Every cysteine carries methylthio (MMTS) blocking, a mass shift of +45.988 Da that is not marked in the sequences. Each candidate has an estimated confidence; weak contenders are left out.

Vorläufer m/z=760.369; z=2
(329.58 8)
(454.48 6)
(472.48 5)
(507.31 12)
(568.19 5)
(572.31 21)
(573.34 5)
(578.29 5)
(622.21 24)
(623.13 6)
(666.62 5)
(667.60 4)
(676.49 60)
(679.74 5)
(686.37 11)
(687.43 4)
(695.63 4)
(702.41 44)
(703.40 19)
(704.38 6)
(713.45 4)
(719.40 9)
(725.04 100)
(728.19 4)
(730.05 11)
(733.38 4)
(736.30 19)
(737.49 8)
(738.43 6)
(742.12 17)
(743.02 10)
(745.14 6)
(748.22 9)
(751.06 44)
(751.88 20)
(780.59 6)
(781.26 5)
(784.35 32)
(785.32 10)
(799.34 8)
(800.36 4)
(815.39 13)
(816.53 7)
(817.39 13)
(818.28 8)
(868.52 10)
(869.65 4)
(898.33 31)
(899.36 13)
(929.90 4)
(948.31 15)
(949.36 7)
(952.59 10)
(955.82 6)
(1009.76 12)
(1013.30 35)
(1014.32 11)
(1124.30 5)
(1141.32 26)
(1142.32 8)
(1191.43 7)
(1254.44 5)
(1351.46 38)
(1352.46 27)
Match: APPIQDNPDGWGPR
Certainty: 99%
Modifications: none
Chemical formula: C67H98N20O21
Backbone bonds with an ion: 9 of 13
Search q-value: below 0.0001
Protein match: Eukaryotic translation initiation factor 3 subunit D (BEMITA_LOCUS4364, A0A9P0C7N5)
Protein positions: 14-27
Measured neutral mass: 1518.723 Da
Residues whose order the peaks leave open: P8-D9, G10-W11, G12-R14
Peaks accounted for: 507.31 b5 or y9^2, 572.31 y5, 573.34 y5 isotope, 622.21 b6, 623.13 b6 isotope, 676.49 y12^2, 725.04 y13^2, 736.30 b7, 737.49 b7 isotope, 751.06 p-H2O^2, 784.35 y7, 785.32 y7 isotope, 815.39 b8-H2O, 816.53 b8-H2O isotope, 898.33 y8, 899.36 y8 isotope, 948.31 b9, 949.36 b9 isotope, 1013.30 y9, 1014.32 y9 isotope, 1124.30 y10-NH3, 1141.32 y10, 1142.32 y10 isotope, 1191.43 b11, 1254.44 y11, 1351.46 y12, 1352.46 y12 isotope

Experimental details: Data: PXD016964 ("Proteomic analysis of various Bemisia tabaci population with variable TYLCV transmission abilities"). Derived from Bemisia tabaci. Conditions of this sample: material: whole adult insects; medium: cotton seedlings. Cleavage enzyme: trypsin. Acquisition instrument: LTQ Orbitrap Velos. Expect fragment mass errors of up to 0.5 m/z.